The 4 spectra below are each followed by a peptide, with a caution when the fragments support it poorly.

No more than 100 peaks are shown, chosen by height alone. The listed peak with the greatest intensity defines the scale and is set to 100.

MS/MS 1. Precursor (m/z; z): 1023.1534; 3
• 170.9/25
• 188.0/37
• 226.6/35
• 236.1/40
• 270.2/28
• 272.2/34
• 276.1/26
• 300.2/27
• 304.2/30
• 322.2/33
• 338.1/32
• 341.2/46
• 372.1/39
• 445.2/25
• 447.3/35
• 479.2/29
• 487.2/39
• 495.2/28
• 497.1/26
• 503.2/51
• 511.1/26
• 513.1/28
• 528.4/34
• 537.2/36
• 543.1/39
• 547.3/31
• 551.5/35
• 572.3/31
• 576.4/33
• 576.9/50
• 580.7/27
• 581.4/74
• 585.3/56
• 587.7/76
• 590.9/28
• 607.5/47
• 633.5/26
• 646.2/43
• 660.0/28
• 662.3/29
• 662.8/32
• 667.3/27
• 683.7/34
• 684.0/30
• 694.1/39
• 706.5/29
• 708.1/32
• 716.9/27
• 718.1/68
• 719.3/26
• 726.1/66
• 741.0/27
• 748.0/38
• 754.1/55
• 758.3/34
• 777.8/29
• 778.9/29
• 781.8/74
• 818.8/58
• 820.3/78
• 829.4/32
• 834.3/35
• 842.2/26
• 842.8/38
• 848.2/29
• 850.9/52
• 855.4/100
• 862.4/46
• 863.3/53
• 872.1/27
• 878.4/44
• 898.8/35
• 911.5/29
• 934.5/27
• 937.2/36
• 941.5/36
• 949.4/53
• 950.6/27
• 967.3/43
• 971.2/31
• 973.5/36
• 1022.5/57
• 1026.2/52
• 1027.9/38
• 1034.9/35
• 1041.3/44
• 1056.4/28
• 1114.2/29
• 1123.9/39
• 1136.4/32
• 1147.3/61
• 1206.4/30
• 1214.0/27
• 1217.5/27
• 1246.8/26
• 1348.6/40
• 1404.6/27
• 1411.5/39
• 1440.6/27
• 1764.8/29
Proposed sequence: no confident match

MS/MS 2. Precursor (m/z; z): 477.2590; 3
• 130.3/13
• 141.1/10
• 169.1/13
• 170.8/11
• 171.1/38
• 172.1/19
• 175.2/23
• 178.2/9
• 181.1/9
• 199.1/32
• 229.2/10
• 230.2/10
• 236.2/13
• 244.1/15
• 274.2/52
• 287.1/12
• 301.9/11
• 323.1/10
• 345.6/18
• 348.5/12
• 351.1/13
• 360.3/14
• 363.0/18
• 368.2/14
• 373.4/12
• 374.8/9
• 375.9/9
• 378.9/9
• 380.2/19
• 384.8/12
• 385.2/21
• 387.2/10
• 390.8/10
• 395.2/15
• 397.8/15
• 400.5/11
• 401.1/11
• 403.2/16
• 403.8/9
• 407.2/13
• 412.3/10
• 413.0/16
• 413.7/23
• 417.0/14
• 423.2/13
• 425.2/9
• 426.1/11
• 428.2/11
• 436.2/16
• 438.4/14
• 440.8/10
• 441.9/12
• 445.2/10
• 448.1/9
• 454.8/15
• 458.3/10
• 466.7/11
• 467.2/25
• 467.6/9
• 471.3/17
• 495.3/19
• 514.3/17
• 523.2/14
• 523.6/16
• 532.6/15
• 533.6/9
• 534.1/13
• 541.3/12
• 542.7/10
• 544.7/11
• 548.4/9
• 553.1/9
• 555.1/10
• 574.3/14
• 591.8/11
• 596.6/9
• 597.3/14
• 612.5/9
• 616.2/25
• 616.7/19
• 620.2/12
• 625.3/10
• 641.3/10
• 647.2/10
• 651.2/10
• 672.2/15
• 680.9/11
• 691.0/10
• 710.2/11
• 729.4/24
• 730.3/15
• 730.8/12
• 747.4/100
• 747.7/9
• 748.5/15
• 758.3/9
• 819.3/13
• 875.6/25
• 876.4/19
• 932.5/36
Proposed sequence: not identified

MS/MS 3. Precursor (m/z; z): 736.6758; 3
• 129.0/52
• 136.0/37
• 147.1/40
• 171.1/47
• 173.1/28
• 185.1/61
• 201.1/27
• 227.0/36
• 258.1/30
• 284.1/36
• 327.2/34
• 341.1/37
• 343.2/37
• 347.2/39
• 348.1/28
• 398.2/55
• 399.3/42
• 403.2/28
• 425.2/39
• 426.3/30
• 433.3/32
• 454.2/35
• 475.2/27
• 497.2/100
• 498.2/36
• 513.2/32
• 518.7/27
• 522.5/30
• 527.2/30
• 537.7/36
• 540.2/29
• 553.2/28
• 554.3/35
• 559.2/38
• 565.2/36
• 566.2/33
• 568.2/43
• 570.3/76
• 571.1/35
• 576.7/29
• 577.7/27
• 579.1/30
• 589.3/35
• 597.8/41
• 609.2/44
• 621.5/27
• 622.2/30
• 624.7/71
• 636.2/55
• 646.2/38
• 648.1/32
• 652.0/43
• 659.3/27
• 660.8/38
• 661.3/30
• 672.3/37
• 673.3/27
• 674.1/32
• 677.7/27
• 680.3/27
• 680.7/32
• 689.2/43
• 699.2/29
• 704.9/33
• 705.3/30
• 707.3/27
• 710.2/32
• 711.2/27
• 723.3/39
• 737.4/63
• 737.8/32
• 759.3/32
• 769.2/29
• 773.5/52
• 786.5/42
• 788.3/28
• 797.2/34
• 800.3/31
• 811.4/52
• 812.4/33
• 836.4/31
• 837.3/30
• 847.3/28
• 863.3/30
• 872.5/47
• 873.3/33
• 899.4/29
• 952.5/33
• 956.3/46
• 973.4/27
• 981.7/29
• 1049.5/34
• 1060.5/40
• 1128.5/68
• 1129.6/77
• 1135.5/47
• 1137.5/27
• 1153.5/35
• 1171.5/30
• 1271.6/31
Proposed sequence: no peptide assigned

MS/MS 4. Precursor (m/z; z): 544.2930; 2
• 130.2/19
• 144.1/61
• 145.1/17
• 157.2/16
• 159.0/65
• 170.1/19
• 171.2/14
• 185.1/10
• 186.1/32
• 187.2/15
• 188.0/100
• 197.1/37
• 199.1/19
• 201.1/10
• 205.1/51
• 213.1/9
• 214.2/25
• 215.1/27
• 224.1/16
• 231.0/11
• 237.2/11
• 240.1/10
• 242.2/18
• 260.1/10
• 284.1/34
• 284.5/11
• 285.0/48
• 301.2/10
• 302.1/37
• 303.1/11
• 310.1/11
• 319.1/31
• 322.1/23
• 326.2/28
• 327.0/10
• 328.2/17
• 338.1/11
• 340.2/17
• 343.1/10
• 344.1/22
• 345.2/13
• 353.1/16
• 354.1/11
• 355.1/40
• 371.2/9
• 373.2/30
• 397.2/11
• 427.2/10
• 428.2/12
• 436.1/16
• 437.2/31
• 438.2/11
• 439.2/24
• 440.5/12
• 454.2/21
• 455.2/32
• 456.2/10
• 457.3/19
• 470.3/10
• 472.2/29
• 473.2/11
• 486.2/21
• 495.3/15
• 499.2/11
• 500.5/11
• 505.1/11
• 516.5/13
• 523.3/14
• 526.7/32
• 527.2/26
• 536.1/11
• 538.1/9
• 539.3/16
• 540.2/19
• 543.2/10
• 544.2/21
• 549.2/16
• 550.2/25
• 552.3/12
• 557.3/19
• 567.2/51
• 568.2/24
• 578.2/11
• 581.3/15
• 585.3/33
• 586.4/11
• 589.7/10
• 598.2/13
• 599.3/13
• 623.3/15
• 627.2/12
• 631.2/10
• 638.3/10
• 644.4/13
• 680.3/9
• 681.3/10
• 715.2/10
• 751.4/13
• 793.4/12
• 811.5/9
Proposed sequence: QLETLLANW (highly likely, 95%)
Assigned peaks:
| m/z | ion |
|---|---|
| 159.0 | imm(W) |
| 205.1 | y1 |
| 214.2 | a2 |
| 224.1 | b2-18 |
| 242.2 | b2 |
| 319.1 | y2 |
| 353.1 | b3-18 |
| 371.2 | b3 |
| 454.2 | b4-18 |
| 472.2 | b4 |
| 473.2 | b4 M+1 |
| 585.3 | b5 |
| 586.4 | b5 M+1 |
| 751.4 | b7-18 |

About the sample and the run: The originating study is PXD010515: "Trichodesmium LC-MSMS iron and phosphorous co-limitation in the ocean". The specimen is from Trichodesmium erythraeum IMS101. The sample: strain: IMS101. The proteins underwent trypsin digestion. Recorded on Orbitrap Fusion. Fragments were measured at unit resolution, so match them within 0.5 m/z.